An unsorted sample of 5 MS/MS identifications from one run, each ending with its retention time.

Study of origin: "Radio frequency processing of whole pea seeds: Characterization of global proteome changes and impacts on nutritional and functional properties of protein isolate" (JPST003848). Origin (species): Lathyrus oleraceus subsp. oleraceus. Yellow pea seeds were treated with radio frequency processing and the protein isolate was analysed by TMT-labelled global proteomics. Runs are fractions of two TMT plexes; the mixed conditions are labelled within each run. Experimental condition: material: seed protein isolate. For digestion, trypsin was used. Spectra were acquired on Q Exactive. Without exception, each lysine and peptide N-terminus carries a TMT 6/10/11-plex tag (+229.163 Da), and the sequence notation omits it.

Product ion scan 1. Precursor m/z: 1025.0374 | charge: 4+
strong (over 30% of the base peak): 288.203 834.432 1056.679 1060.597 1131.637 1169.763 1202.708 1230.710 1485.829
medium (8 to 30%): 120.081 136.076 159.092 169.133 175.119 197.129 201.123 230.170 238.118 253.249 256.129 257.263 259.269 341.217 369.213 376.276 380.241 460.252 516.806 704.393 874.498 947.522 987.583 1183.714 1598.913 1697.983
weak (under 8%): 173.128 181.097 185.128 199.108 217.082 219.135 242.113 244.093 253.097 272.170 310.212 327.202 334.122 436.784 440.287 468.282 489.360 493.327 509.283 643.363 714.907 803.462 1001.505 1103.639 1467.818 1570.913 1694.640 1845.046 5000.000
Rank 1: FREGDIIAVPTGIVFWM[Oxidation]YNDQDTPVIAVSLTDIR, confident, 99%
Ions assigned:
ion	m/z
b(8)	1131.637
b(9)	1230.710
y(2)	288.203
b(5)	834.432
b(12)	1485.829
b(7)	1060.597
a(9)	1202.708
W immonium	159.092
b(13)	1598.913
y(1)	175.119
y(6)	704.393
y(8)	874.498
y(11)	1183.714
b(6)	947.522
b(14)	1697.983
VP internal	197.129
F immonium	120.081
VP-CO internal	169.133
cleaved tag	230.170
PTG internal	256.129
AVPT internal	369.213
y(9)	987.583
PTG-H2O internal	238.118
SL internal	201.123
Y immonium	136.076
y(7)	803.462
b(12)-H2O	1467.818
a(13)	1570.913
a(8)	1103.639
b(15)	1845.046
PTGIV internal	468.282
DQ internal	244.093
b(11)++	714.907
PVI internal	310.212
SL-CO internal	173.128
PT internal	199.108
DT internal	217.082
WM[Oxidation] internal	334.122
IA internal	185.128
PT-H2O internal	181.097
Recorded at 98.7 min

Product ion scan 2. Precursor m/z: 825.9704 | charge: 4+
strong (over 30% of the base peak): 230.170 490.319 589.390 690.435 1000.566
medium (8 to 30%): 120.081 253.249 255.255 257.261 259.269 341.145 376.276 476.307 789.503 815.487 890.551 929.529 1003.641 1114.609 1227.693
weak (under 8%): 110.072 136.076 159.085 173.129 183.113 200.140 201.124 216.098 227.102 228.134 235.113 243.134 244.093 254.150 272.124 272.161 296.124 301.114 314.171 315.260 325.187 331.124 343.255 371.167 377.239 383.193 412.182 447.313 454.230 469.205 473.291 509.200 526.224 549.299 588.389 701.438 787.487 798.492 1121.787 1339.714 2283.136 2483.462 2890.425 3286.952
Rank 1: FVLPENANIEAISAISQDGVLTVTVNK, confident, 99%
Ions assigned:
ion	m/z
b(3)	589.390
b(7)	1000.566
y(2)	490.319
cleaved tag	230.170
y(4)	690.435
b(8)	1114.609
b(6)	929.529
b(2)	476.307
b(5)	815.487
b(9)	1227.693
y(1)	376.276
PEN internal	341.145
y(6)	890.551
y(5)	789.503
y(7)	1003.641
F immonium	120.081
b(10)-NH3	1339.714
IS internal	201.124
IS-CO internal	173.129
y(2)-NH3	473.291
b(1)	377.239
SQ internal	216.098
IE internal	243.134
AIS-H2O internal	254.150
PENAN internal	526.224
PE internal	227.102
PENA internal	412.182
DGV internal	272.124
AIS internal	272.161
IEA internal	314.171
NI-CO internal	200.140
IS-H2O internal	183.113
QDG internal	301.114
a(5)	787.487
SQD internal	331.124
LPEN internal	454.230
EN internal	244.093
NI internal	228.134
Recorded at 93.8 min

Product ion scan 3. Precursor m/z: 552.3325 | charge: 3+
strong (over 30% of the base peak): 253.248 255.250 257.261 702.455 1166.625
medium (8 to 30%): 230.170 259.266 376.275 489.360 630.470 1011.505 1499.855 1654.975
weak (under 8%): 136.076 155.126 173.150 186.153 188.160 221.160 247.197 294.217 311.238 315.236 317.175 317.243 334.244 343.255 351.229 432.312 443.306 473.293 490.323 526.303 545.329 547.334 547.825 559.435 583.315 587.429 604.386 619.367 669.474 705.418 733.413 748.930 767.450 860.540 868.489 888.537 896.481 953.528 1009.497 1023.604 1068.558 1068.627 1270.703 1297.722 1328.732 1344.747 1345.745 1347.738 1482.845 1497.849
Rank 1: KDWYDIK, confident, 99%
Ions assigned:
ion	m/z
b(2)	702.455
b(5)	1166.625
cleaved tag	230.170
y(2)	489.360
p	1654.975
y(1)	376.275
y(3)	604.386
y(5)	953.528
a(3)	860.540
y(4)	767.450
a(1)	559.435
b(3)	888.537
y(6)	1068.558
Y immonium	136.076
b(4)++	526.303
b(1)++	294.217
b(1)	587.429
Recorded at 50.2 min

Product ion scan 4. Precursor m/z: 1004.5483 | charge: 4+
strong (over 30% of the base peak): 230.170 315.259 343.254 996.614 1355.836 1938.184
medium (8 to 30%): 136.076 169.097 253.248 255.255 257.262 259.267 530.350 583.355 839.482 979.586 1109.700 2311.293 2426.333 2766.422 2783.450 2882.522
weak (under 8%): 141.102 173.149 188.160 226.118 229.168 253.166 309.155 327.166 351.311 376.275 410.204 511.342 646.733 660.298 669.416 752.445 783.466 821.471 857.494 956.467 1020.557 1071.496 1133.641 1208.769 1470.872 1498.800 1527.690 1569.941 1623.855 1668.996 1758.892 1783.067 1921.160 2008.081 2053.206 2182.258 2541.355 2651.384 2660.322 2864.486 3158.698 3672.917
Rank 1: IPAGTTSYLVNQDDEEDLRVVDFVIPVNRPGK, confident, 99%
Ions assigned:
ion	m/z
cleaved tag	230.170
y(15)	1938.184
y(10)	1355.836
a(1)	315.259
b(1)	343.254
y(7)	996.614
y(22)	2783.450
y(3)	530.350
y(18)	2311.293
y(23)	2882.522
y(7)-NH3	979.586
Y immonium	136.076
b(7)-H2O	839.482
y(19)	2426.333
y(8)	1109.700
y(22)-NH3	2766.422
PA internal	169.097
y(31)	3672.917
PA-CO internal	141.102
y(13)	1668.996
PAG internal	226.118
b(7)	857.494
y(16)	2053.206
y(11)	1470.872
y(12)	1569.941
b(8)	1020.557
p++	2008.081
y(15)-NH3	1921.160
y(21)-H2O	2651.384
b(5)	669.416
PAGT internal	327.166
b(22)	2660.322
y(1)	376.275
b(9)	1133.641
y(25)	3158.698
y(5)-NH3	783.466
b(6)-H2O	752.445
y(17)	2182.258
b(3)	511.342
y(9)	1208.769
y(20)	2541.355
y(15)+++	646.733
y(23)-H2O	2864.486
Recorded at 78.8 min

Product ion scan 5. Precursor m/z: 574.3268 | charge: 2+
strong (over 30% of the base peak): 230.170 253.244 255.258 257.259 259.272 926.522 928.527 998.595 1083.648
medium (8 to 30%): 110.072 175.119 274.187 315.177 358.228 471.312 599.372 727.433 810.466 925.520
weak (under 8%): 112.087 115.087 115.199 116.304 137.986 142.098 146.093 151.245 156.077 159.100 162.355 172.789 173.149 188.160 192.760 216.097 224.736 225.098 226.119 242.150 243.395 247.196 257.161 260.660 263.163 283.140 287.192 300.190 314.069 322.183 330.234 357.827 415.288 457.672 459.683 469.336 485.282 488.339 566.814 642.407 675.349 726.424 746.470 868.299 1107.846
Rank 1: QIQQM[Oxidation]VR, confident, 98%
Ions assigned:
ion	m/z
cleaved tag	230.170
b(1)	358.228
b(3)	599.372
b(2)	471.312
y(1)	175.119
b(4)	727.433
b(5)-CH4SO	810.466
y(2)	274.187
a(1)	330.234
y(6)-CH4SO	726.424
y(4)-CH4SO	485.282
y(2)-NH3	257.161
R-NH3 immonium	112.087
Recorded at 21.9 min